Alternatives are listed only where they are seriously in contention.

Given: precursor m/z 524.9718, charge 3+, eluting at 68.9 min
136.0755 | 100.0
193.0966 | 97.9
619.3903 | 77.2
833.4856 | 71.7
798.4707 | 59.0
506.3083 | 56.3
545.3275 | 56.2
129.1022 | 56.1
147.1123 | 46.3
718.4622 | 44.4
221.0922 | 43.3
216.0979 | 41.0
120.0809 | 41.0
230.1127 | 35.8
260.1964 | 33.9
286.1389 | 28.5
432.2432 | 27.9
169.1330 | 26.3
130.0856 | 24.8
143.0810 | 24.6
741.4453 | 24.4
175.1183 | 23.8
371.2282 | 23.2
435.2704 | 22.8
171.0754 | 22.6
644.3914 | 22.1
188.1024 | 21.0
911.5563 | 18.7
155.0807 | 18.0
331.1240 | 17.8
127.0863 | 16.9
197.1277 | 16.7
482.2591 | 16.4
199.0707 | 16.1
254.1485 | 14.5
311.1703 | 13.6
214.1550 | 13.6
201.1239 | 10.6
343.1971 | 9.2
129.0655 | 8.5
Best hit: GYVTQIIGPVLD(+57.02)IK, probable
Modified residues: carbamidomethylation on D12
Molecular formula: C73H121N17O21
Calculated monoisotopic mass: 1571.8923 Da
Bond coverage: 9 of 13
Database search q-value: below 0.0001
Protein: ATP synthase subunit beta, chloroplastic (atpB, A0T0D2)
Location: 9-22
Organism: Phaeodactylum tricornutum
Precursor neutral mass: 1571.894 Da
Order not fixed by the main ion series: G1-Y2, V3-I6
Fragment assignments:
147.1123: y1
260.1964: y2
432.2432: y3
545.3275: y4
644.3914: y5
741.4453: y6
371.2282: y6(2+)
798.4707: y7
911.5563: y8
221.0922: b2
129.1022: y1-H2O
130.0856: y1-NH3
193.0966: a2
127.0863: internal-GP-CO
155.0807: internal-GP
169.1330: internal-PV-CO
197.1277: internal-PV
201.1239: internal-VT
230.1127: internal-TQ
254.1485: internal-GPV
286.1389: internal-LD(+57.02)
343.1971: internal-TQI
482.2591: internal-PVLD(+57.02)
136.0755: imm Y

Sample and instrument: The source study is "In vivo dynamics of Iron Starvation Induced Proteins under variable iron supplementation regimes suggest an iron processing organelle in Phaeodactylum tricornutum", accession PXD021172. The sample under study is from Phaeodactylum tricornutum. Proteins were digested with trypsin. Source instrument: Q Exactive Plus.